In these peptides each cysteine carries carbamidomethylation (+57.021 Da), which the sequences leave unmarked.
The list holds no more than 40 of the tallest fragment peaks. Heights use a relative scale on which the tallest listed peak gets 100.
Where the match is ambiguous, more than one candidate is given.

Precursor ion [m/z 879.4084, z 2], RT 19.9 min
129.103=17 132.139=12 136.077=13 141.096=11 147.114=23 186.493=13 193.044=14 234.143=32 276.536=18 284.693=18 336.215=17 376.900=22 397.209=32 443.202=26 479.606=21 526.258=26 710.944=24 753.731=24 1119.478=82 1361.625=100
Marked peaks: 129.103 -> y1-H2O | 136.077 -> immonium Y | 147.114 -> y1 | 234.143 -> y2 | 397.209 -> y3 | 443.202 -> b4 | 526.258 -> y4 | 1119.478 -> b10 | 1361.625 -> b12
Candidate sequences: {"RNGDYQQAGEIEYSK": "probable"}
Modified residues: none
Formula: C74H112N22O28
Precursor error: +0.3 ppm
Residues the ladder does not order: R1-D4, Y5-E10

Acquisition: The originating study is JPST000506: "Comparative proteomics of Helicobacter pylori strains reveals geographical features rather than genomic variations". Digestion: trypsin.